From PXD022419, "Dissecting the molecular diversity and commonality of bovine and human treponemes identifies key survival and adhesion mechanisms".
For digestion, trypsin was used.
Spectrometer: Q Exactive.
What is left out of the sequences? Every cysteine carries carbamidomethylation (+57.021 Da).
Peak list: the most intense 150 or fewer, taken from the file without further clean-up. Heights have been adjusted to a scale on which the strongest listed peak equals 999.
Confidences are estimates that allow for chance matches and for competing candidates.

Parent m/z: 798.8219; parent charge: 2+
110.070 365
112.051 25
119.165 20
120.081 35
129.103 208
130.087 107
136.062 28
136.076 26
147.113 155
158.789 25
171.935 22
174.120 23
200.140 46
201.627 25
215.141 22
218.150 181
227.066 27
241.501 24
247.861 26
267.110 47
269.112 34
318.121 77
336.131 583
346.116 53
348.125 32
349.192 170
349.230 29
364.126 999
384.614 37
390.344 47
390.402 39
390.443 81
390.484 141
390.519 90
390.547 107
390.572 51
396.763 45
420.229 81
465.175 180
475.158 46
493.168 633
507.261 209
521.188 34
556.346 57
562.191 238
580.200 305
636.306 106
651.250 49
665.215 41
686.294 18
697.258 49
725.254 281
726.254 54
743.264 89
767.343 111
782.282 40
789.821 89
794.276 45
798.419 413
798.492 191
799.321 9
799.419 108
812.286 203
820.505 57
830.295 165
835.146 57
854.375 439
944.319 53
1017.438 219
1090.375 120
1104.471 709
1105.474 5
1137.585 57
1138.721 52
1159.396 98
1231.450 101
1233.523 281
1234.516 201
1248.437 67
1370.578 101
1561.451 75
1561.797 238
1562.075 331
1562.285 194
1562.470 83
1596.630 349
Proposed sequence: EN(-nh3)HESYSMESAMAK
Certainty: 0.75
Neutral mass: 1595.629 Da
Annotated peaks: 147.11 y1, 218.15 y2, 349.19 y3, 420.23 y4, 507.26 y5, 636.31 y6, 767.34 y7, 854.38 y8, 1017.44 y9, 1104.47 y10, 1233.52 y11, 1370.58 y12, 227.07 b2, 364.13 b3, 493.17 b4, 580.20 b5, 743.26 b6, 830.30 b7, 1090.38 b9, 129.10 y1-H2O, 130.09 y1-NH3, 200.14 y2-H2O, 346.12 b3-H2O, 475.16 b4-H2O, 562.19 b5-H2O, 725.25 b6-H2O, 812.29 b7-H2O, 1159.40 b10-H2O, 336.13 a3, 465.18 a4, 789.82 precursor-H2O++, 1596.63 precursor, 267.11 internal HE, 348.13 internal SME, 110.07 Imm-H, 136.08 Imm-Y, 726.25 b6-H2O 13C, 1105.47 y10 13C, 1234.52 y11 13C